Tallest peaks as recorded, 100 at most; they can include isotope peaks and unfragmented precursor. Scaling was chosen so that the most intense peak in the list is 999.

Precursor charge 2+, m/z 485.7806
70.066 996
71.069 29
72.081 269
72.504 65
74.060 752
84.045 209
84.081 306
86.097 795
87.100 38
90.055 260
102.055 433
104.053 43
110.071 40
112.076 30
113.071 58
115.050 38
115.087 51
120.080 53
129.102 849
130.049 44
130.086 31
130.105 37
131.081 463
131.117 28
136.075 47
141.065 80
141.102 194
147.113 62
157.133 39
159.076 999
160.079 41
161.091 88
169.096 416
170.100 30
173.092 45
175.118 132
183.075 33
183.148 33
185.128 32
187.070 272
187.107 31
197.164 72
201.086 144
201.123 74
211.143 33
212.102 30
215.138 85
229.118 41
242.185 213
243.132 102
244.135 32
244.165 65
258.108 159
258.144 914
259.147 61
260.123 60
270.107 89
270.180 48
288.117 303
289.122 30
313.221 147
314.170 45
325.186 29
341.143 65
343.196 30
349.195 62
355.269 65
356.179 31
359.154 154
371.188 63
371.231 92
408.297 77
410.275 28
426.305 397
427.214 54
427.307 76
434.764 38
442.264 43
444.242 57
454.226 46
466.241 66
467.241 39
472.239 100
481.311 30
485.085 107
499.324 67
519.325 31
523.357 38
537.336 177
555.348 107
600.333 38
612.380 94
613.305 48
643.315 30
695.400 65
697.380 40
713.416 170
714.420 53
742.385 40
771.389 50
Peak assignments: 70.066 imm. P, 71.069 imm. P iso1, 74.060 a1, 84.045 imm. E-H2O, 84.081 imm. K-NH3, 86.097 imm. L/I, 87.100 imm. L/I iso1, 90.055 y1, 102.055 imm. E, 131.081 a2, 141.065 b2-H2O, 141.102 internal PA-CO, 157.133 internal AL-CO, 159.076 b2, 160.079 b2 iso1, 161.091 y2, 169.096 internal PA, 170.100 internal PA iso1, 173.092 internal EA-CO, 183.075 internal EA-H2O, 183.148 internal IP-CO, 185.128 internal AL, 187.070 internal GE, 201.086 internal EA, 211.143 internal IP, 242.185 internal LK, 258.108 internal GEA, 258.144 y3, 259.147 y3 iso1, 260.123 a3, 270.107 b3-H2O, 288.117 b3, 289.122 b3 iso1, 313.221 internal ALK, 314.170 internal EAL, 341.143 b4-H2O, 355.269 internal LKI, 359.154 b4, 371.231 y4, 410.275 internal KIPA, 426.305 internal ALKI, 427.307 internal ALKI iso1, 442.264 internal EALK, 444.242 a5, 454.226 b5-H2O, 472.239 b5, 499.324 y5, 600.333 b6, 695.400 b7-H2O, 713.416 b7, 714.420 b7 iso1
Rank 1: TGEALKIPAA
ID confidence: confident
Other contenders: none
Molecular formula: C43H75N11O14; Share of listed intensity explained: 73%; Protein: HU, DNA-binding transcriptional regulator, beta subunit (hupB, A0A0K2G735); Position in protein: 65-74; Protein's organism: Nitrospira moscoviensis; Specificity: one end was not made by the enzyme

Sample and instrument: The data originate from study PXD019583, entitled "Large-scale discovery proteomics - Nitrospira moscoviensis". The sample was obtained from Nitrospira moscoviensis. Sample details: run type: fraction series; strain: M-1; genome: NZ_CP011801.1; material: cells; medium: NOB mineral salts medium with nitrite; setting: membrane bioreactor, steady state; extract: soluble protein fraction, high pH reversed-phase fractionated; fraction: high pH fraction 3. Proteins were proteolysed with trypsin. The peptides were measured on Q Exactive.